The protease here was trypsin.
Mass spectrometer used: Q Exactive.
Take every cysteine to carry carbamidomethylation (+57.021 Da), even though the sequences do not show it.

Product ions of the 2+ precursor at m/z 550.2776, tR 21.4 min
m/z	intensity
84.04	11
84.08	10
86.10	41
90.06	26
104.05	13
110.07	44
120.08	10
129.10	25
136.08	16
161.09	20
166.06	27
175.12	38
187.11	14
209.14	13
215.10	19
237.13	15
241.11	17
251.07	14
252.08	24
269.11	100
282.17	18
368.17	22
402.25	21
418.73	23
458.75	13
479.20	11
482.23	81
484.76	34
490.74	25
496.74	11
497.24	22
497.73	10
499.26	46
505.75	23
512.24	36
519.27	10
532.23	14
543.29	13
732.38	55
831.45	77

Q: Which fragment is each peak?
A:
175.12 y1 +R
519.27 y4 +NMV
732.38 y6 +NV
831.45 y7 +V
484.76 y8(2+) +H
269.11 b2 +MH
368.17 b3 +V
241.11 a2
104.05 imm. M
110.07 imm. H

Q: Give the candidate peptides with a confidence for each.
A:
1) MHVNVNMVR - 0.99